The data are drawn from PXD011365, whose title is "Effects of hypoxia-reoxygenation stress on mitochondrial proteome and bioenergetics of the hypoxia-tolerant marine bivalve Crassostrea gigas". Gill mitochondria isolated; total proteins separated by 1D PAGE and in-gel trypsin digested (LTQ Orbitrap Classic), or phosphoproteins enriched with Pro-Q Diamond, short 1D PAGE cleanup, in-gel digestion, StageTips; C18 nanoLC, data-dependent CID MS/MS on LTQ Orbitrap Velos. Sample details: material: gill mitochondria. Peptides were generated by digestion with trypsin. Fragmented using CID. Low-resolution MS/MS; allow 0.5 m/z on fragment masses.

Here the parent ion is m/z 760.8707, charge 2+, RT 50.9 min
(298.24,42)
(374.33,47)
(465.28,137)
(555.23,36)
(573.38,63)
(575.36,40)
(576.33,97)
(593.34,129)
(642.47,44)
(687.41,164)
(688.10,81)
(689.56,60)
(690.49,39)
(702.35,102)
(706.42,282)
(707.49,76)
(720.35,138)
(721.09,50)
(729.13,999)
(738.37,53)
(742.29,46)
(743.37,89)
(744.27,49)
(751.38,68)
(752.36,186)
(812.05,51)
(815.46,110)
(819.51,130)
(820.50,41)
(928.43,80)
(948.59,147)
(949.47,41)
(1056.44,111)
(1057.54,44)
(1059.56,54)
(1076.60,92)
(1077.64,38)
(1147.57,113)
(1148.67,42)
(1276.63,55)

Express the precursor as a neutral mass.
Using (m/z − 1.00728) × 2, the mass is 1519.727 Da.

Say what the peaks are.
374.33 [b3], 465.28 [y4], 555.23 [b5-H2O], 573.38 [b5], 575.36 [y5-H2O], 576.33 [y5-NH3], 593.34 [y5], 687.41 [y12++], 702.35 [b6], 706.42 [y6], 707.49 [y6 M+1], 815.46 [b7], 819.51 [y7], 820.50 [y7 M+1], 928.43 [b8], 948.59 [y8], 949.47 [y8 M+1], 1059.56 [y9-NH3], 1076.60 [y9], 1077.64 [y9 M+1], 1147.57 [y10], 1148.67 [y10 M+1], 1276.63 [y11]

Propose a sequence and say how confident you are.
FPEAQEILQNM[Oxidation]GK
Assignment confidence: 0.99

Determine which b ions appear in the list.
b3, b5, b6, b7 and b8.

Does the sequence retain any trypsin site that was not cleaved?
No, none.

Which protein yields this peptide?
3-hydroxyisobutyrate dehydrogenase (CGI_10016672, K1PR93), residues 244 to 256; number of other genes with the same peptide: 1.